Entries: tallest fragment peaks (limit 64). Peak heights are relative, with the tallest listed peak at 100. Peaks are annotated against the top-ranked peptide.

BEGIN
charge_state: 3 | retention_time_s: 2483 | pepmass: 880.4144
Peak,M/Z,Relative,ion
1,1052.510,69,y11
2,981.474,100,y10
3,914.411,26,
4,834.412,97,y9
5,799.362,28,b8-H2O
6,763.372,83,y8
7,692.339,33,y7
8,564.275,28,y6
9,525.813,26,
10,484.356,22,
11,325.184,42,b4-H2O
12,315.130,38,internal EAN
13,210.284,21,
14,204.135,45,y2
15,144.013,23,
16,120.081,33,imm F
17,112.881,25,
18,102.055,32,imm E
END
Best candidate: AGLTIDDMDLVEANEAFAAQSCAVGK (prob. 90%)
Modifications: none; Error: -1.6 ppm; Bond coverage: 7 of 25; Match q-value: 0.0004; Source protein: Acetyl-CoA acetyltransferase (CPZ25_015195, A0A4V1GMA6); Residues: 304-329; Measured neutral mass: 2638.221 Da

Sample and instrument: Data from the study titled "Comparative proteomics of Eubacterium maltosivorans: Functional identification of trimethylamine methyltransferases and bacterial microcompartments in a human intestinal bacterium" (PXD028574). The sample originates from Eubacterium maltosivorans. Recorded for this sample: material: cells; medium: basal medium with 2.5 g/L peptone and 2.5 g/L yeast extract; treatment: betaine; dose: 20 mM; time: late exponential phase. The enzyme used for digestion was trypsin. The mass spectrometer used was Orbitrap Exploris 480, with HCD as the fragmentation method.